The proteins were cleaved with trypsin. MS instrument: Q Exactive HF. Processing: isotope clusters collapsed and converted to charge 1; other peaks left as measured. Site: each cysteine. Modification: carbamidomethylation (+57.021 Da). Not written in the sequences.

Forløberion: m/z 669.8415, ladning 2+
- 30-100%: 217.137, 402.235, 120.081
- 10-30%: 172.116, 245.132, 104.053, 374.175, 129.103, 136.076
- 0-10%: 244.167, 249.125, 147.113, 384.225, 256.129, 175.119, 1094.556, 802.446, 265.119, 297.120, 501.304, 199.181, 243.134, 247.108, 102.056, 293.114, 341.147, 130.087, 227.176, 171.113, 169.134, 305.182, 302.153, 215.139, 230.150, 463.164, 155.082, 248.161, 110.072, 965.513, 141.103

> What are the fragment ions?
y1 at 147.113; y2 at 248.161; y3 at 305.182; y4 at 402.235; y5 at 501.304; y8 at 802.446; y9 at 965.513; y10 at 1094.556; b2 at 245.132; b3 at 374.175; y1-H2O at 129.103; y1-NH3 at 130.087; y2-H2O at 230.150; y4-H2O at 384.225; a2 at 217.137; internal-PG at 155.082; internal-GL at 171.113; internal-IE-CO at 215.139; internal-IE at 243.134; internal-PGT at 256.129; internal-EY-CO at 265.119; internal-EY at 293.114; internal-MGL at 302.153; imm(E) at 102.056; imm(M) at 104.053; imm(Y) at 136.076

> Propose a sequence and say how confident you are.
MIEYMGLVPGTK
Confidence: near certain, 99%